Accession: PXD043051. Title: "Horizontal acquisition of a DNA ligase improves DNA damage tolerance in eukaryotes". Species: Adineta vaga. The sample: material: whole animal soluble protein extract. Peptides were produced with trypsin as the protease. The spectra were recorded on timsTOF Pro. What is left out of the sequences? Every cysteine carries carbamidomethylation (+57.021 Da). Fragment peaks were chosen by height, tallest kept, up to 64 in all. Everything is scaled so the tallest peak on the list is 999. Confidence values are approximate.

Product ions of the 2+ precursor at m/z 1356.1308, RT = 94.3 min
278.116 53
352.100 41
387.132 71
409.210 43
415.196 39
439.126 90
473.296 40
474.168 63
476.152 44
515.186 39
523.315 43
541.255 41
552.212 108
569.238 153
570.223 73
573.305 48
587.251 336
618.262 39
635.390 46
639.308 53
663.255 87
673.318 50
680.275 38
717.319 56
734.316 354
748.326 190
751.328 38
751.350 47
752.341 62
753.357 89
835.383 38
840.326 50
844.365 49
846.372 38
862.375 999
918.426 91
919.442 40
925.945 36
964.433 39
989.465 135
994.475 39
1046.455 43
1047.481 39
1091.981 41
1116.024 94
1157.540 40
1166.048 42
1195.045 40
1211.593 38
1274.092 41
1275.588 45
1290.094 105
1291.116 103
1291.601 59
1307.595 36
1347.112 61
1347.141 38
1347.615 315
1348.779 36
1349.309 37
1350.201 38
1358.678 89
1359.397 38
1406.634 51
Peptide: CPESLFQPSFLGMEVAGIHETTFN [probable]
Elemental formula: C121H179N29O38S2
Neutral mass: 2710.247 Da
Termini: one end was not made by the enzyme
Order taken from the database: C1-E3, P8-S9, F10-V15, G17-I18, H19-T21, T22-F23
Peaks accounted for: 387.132 -> b3; 474.168 -> b4; 569.238 -> b5-H2O; 587.251 -> b5; 734.316 -> b6; 748.326 -> y6; 751.350 -> y14-NH3²⁺; 844.365 -> b7-H2O; 862.375 -> b7; 918.426 -> y8; 989.465 -> y9; 1046.455 -> b9; 1157.540 -> b21-NH3²⁺; 1166.048 -> b21²⁺; 1290.094 -> b23²⁺; 1347.112 -> prec-H2O²⁺; 1347.615 -> prec-NH3²⁺